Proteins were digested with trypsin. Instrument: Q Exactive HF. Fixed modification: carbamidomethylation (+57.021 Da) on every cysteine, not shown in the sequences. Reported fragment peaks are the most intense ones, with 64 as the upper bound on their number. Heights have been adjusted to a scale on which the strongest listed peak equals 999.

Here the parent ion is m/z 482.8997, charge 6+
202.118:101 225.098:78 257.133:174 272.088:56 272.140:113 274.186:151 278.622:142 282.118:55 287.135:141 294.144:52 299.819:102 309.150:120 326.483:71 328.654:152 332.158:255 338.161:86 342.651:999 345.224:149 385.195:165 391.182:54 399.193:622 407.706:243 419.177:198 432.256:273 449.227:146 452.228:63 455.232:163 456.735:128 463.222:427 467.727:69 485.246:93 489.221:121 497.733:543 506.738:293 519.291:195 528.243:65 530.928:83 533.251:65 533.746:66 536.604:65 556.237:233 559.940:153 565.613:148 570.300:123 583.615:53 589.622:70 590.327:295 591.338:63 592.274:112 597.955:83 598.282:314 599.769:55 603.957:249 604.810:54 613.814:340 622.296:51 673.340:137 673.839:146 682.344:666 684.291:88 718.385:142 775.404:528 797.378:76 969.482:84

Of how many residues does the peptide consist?
28 residues in total.

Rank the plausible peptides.
HGSHHQLQSADSSR(cit)HSGIGHGQASSAVR, 90%

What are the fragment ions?
int(SH) = 225.10; y2 = 274.19; b5^2 = 278.62; b3 = 282.12; int(QSA) = 287.14; b8^3 = 309.15; int(SSR(cit)) = 332.16; b9^3 = 338.16; b6^2 = 342.65; y3 = 345.22; a4 = 391.18; b7^2 = 399.19; b4 = 419.18; y4 = 432.26; y14^3 = 455.23; y9^2 = 456.74; b8^2 = 463.22; y10^2 = 485.25; b9-H2O^2 = 497.73; b9^2 = 506.74; y5 = 519.29; a5 = 528.24; b10-H2O^2 = 533.25; b10-NH3^2 = 533.75; y16^3 = 536.60; b5 = 556.24; y17^3 = 565.61; y12^2 = 570.30; y6 = 590.33; b11^2 = 599.77; y18^3 = 603.96; y13-H2O^2 = 604.81; y13^2 = 613.81; y14-H2O^2 = 673.34; y14-H2O^2 isotope = 673.84; y14^2 = 682.34; b6 = 684.29; y7 = 718.39; y8 = 775.40; b7 = 797.38; y10 = 969.48

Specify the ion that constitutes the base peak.
m/z 342.651: b6^2, the first 6 residues (HGSHHQ), charge 2+.

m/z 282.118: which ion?
m/z 282.118 represents b3, namely the first 3 residues (HGS), charge 1+.